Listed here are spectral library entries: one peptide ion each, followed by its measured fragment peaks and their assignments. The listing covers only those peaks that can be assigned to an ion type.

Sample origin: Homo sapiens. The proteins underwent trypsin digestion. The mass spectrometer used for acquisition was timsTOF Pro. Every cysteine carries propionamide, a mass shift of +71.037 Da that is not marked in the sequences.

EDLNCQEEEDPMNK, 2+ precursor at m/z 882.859
358.162	11	b3
392.201	17	y3
454.191	9	b4-H2O
472.214	17	y4-NH3
489.249	100	y4
604.284	41	y5
628.248	8	b5-H2O
629.229	9	b5-NH3
646.261	17	b5
715.295	8	y6-H2O
733.319	34	y6
751.816	9	y12-H2O++
774.302	14	b6
818.346	7	y13++
862.363	23	y7
873.851	7	prec-H2O++
874.343	25	prec-NH3++
903.335	8	b7
991.404	23	y8
1102.440	7	y9-NH3
1119.465	7	y9
1276.442	17	b10
1293.511	20	y10
Probability correct: 99%